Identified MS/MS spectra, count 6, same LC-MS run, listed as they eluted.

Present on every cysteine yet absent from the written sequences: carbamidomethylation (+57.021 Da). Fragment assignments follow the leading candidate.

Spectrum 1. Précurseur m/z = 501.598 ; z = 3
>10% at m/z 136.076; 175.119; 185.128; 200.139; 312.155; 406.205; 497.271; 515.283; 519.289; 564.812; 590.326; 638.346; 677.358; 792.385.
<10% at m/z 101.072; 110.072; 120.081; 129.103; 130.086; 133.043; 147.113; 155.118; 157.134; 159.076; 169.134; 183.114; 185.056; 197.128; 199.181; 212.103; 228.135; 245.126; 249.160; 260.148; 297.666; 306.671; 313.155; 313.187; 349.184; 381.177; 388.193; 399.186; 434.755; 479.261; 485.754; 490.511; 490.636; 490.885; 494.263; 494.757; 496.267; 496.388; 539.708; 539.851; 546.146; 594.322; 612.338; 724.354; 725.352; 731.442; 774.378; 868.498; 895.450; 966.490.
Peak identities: 175.119 is y1 +R, 349.184 is y3 +SS, 406.205 is y4 +G, 519.289 is y5 +L, 260.148 is y5^2+, 590.326 is y6 +A, 677.358 is y7 +S, 792.385 is y8 +D, 494.757 is y10^2+ +PV, 185.128 is b2 +LA, 313.187 is b3 +Q, 515.283 is b5 +TT, 612.338 is b6 +P, 245.126 is y2-NH3, 388.193 is y4-H2O, 774.378 is y8-H2O, 485.754 is y10-H2O^2+, 497.271 is b5-H2O, 594.322 is b6-H2O, 895.450 is b9-H2O, 966.490 is b10-H2O, 157.134 is a2, 159.076 is int. SA, 169.134 is int. PV-CO, 197.128 is int. PV, 312.155 is int. PVD, 399.186 is int. PVDS, 101.072 is imm. Q
ID: LAQTTPVDSALGSSR
P(correct): 99%
PTMs: none
Protein match: DNA-binding protein RFX7 (RFX7, Q2KHR2)
Residues whose order the peaks leave open: L1-A2

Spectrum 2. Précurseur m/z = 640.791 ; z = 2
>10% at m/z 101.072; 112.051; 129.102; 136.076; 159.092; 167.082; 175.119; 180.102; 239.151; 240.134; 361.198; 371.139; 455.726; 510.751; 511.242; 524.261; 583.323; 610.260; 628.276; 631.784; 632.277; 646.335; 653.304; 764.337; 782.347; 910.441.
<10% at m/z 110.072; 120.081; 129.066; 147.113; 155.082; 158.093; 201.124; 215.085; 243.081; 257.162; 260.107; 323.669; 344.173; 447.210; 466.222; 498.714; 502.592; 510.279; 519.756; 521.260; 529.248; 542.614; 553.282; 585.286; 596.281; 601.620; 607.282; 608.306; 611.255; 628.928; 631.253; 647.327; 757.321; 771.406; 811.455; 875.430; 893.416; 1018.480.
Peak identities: 175.119 is y1 +R, 361.198 is y2 +W, 524.261 is y3 +Y, 653.304 is y4 +E, 782.347 is y5 +E, 910.441 is y6 +K, 455.726 is y6^2+, 519.756 is y7^2+ +Q, 243.081 is b2 +[Gln->pyro-Glu]-QM, 371.139 is b3 +Q, 628.276 is b5 +KE, 757.321 is b6 +E, 158.093 is y1-NH3, 344.173 is y2-NH3, 764.337 is y5-H2O, 893.416 is y6-NH3, 447.210 is y6-NH3^2+, 510.751 is y7-H2O^2+, 511.242 is y7-NH3^2+, 610.260 is b5-H2O, 611.255 is b5-NH3, 215.085 is a2, 631.784 is prec-H2O^2+, 632.277 is prec-NH3^2+, 257.162 is int. QK, 260.107 is int. MQ, 101.072 is imm. Q, 136.076 is imm. Y, 159.092 is imm. W
ID: [Gln->pyro-Glu]-QMQKEEYWR
P(correct): 99%
PTMs: cyclisation to pyroglutamate on the N-terminus
Protein match: Zinc finger RNA-binding protein (ZFR, Q96KR1)
Residues whose order the peaks leave open: Q1-M2

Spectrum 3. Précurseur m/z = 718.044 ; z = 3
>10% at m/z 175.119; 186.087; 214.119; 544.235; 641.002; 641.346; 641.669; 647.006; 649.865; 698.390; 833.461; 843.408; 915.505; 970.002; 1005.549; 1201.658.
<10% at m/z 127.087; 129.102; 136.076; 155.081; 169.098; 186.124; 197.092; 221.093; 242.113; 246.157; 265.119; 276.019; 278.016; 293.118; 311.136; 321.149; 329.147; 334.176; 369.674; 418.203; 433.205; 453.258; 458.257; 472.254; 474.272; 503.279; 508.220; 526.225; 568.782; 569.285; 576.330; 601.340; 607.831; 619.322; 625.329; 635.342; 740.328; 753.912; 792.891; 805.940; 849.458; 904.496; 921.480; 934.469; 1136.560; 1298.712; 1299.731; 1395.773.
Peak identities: 175.119 is y1 +R, 576.330 is y4 +SWK, 833.461 is y7 +GSL, 904.496 is y8 +A, 1005.549 is y9 +T, 503.279 is y9^2+, 1201.658 is y11 +PV, 601.340 is y11^2+, 1298.712 is y12 +P, 649.865 is y12^2+, 1395.773 is y13 +P, 698.390 is y13^2+, 805.940 is y15^2+ +SQ, 849.458 is y16^2+ +S, 921.480 is y18^2+ +GS, 970.002 is y19^2+ +P, 647.006 is y19^3+, 214.119 is b2 +VN, 641.346 is y12-NH3^2+, 753.912 is y14-NH3^2+, 197.092 is b2-NH3, 740.328 is b8-NH3, 186.124 is a2, 127.087 is int. PG-CO, 155.081 is int. PG, 242.113 is int. PGS, 329.147 is int. PGSS, 544.235 is int. PGSSSQ
ID: VNPGSSSQPPPVTAGSLSWKR
P(correct): 99%
PTMs: none
Protein match: LIM domain transcription factor LMO4 (LMO4, P61968)
Residues whose order the peaks leave open: V1-N2, G4-S5, S7-Q8, P11-V12, G15-L17, S18-K20

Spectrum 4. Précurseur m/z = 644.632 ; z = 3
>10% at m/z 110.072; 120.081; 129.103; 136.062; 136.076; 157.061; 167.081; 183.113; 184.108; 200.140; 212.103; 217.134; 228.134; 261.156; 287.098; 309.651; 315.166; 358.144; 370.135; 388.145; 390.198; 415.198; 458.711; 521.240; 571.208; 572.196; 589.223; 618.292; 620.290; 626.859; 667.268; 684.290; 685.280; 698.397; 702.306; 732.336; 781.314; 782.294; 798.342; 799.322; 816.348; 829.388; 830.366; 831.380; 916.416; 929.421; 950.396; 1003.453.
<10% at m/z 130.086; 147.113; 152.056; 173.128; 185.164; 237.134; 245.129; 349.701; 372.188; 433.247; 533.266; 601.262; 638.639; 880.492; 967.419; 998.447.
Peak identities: 147.113 is y1 +K, 261.156 is y2 +N, 390.198 is y3 +E, 521.240 is y4 +M, 618.292 is y5 +P, 309.651 is y5^2+, 732.336 is y6 +N, 829.388 is y7 +P, 415.198 is y7^2+, 916.416 is y8 +S, 458.711 is y8^2+, 1003.453 is y9 +S, 287.098 is b3 +N[Deamidated]GN, 388.145 is b4 +T, 589.223 is b6 +NS, 702.306 is b7 +L, 816.348 is b8 +N, 129.103 is y1-H2O, 130.086 is y1-NH3, 372.188 is y3-H2O, 601.262 is y5-NH3, 370.135 is b4-H2O, 571.208 is b6-H2O, 572.196 is b6-NH3, 684.290 is b7-H2O, 685.280 is b7-NH3, 798.342 is b8-H2O, 799.322 is b8-NH3, 998.447 is b10-H2O, 184.108 is int. PN-CO, 200.140 is int. LN-CO, 212.103 is int. PN, 228.134 is int. LN, 315.166 is int. NSL, 358.144 is int. PME
ID: N[Deamidated]GNTNSLNLSSPNPMENK
P(correct): 90%
Competing matches: NGN[Deamidated]TNSLNLSSPNPMENK (5%)
These differ only in where the modification sits.
PTMs: deamidation on N1
Protein match: Trinucleotide repeat-containing gene 6B protein (TNRC6B, Q9UPQ9)
Residues whose order the peaks leave open: N1-N3, N5-S6

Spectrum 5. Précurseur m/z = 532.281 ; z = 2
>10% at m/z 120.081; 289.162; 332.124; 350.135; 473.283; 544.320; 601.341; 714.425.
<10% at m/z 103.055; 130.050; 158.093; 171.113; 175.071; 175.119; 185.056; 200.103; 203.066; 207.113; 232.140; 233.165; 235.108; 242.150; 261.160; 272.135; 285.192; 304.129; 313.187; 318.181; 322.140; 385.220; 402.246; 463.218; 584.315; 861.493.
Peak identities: 175.119 is y1 +R, 232.140 is y2 +G, 289.162 is y3 +G, 402.246 is y4 +L, 473.283 is y5 +A, 544.320 is y6 +A, 601.341 is y7 +G, 714.425 is y8 +L, 861.493 is y9 +F, 203.066 is b2 +DS, 350.135 is b3 +F, 463.218 is b4 +L, 158.093 is y1-NH3, 272.135 is y3-NH3, 385.220 is y4-NH3, 584.315 is y7-NH3, 185.056 is b2-H2O, 332.124 is b3-H2O, 175.071 is a2, 322.140 is a3, 171.113 is int. LG, 200.103 is int. GAA, 207.113 is int. SF-CO, 233.165 is int. FL-CO, 235.108 is int. SF, 242.150 is int. LGA, 261.160 is int. FL, 313.187 is int. LGAA, 318.181 is int. FLG, 120.081 is imm. F
ID: DSFLGAALGGR
P(correct): 99%
PTMs: none
Protein match: Prolyl hydroxylase EGLN2 (EGLN2, Q96KS0)
Residues whose order the peaks leave open: D1-S2

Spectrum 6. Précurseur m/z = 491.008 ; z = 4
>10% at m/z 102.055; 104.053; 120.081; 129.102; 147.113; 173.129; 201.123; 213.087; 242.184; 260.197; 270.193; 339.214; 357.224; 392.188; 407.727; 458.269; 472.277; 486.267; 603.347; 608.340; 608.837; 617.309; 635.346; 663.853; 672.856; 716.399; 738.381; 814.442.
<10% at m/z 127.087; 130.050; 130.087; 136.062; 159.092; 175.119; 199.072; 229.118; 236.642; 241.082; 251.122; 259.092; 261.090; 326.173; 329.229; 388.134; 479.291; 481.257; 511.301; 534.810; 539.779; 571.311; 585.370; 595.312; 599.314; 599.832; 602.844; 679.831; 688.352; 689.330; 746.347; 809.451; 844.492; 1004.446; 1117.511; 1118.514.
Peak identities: 147.113 is y1 +K, 260.197 is y2 +L, 472.277 is y4 +PD, 236.642 is y4^2+, 585.370 is y5 +L, 716.399 is y6 +M, 844.492 is y7 +K, 479.291 is y8^2+ +L, 608.340 is y10^2+ +EE, 672.856 is y11^2+ +E, 738.381 is y12^2+ +M, 270.193 is b2 +RI, 357.224 is b3 +S, 486.267 is b4 +E, 617.309 is b5 +M, 746.347 is b6 +E, 1004.446 is b8 +EE, 1117.511 is b9 +L, 129.102 is y1-H2O, 130.087 is y1-NH3, 534.810 is y9-H2O^2+, 599.832 is y10-NH3^2+, 663.853 is y11-H2O^2+, 127.087 is b2-NH3^2+, 339.214 is b3-H2O, 679.831 is b11-H2O^2+, 329.229 is a3, 458.269 is a4, 173.129 is int. IS-CO, 201.123 is int. IS, 213.087 is int. PD, 229.118 is int. DL, 241.082 is int. EE-H2O, 259.092 is int. EE, 261.090 is int. EM, 326.173 is int. LPD, 388.134 is int. EEE, 102.055 is imm. E, 104.053 is imm. M, 608.837 is y10^2+ iso1, 1118.514 is b9 iso1
ID: RISEMEEELKMLPDLK
P(correct): 99%
PTMs: none
Protein match: Protein phosphatase 1 regulatory subunit 12A (PPP1R12A, O14974)
Residues whose order the peaks leave open: R1-I2, P13-D14

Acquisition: Origin (species): Homo sapiens. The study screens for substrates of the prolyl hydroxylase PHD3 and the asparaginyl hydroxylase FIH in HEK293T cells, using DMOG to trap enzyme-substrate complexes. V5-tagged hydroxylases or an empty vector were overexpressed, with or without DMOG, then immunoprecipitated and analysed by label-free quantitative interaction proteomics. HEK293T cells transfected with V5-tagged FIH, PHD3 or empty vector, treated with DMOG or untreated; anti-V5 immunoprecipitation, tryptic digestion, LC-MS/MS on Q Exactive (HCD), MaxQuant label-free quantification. Conditions of this sample: strain: HEK293T; medium: DMEM with 10% fetal calf serum and 2 mM glutamine; method: Q Exactive, HCD, label-free. Protease: trypsin. Precursors were fragmented using HCD.